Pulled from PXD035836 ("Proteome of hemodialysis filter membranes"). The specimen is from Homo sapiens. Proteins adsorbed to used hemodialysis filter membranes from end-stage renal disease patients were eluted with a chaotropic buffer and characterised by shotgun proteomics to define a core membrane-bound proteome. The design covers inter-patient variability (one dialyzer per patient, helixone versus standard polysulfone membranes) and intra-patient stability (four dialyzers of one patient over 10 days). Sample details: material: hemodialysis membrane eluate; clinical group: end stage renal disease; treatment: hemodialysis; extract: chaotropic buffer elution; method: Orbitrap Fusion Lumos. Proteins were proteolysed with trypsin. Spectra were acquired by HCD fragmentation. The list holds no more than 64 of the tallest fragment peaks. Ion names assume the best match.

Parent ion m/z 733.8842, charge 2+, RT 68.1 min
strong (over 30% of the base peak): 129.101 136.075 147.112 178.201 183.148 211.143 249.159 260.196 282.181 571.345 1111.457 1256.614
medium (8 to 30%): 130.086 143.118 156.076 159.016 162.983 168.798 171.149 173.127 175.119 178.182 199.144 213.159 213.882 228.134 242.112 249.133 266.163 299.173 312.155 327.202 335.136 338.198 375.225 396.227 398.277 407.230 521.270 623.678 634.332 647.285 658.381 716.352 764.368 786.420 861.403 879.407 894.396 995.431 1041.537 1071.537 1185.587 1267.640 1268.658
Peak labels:
  147.11 y(1)
  260.20 y(2)
  375.23 y(3)
  571.35 y(5)
  658.38 y(6)
  786.42 y(7)
  1071.54 y(10)
  1185.59 y(11)
  1256.61 y(12)
  211.14 b(2)
  282.18 b(3)
  396.23 b(4)
  129.10 y(1)-18
  130.09 y(1)-17
  879.41 b(9)-17
  183.15 a(2)
  299.17 int(IAN)
  312.16 int(PVD)
Top candidate: PIANGNNQSPVDIK
Confidence in the match: 99%
Other possibilities: none
Chemical formula: C62H103N19O22 | Matched intensity: 45% | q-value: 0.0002 | Protein: Carbonic anhydrase 1 (CA1, P00915) | Location: 22-35 | Measured neutral mass: 1465.754 Da | Order not shown by the fragments: P1-I2, G5-N7, P10-V11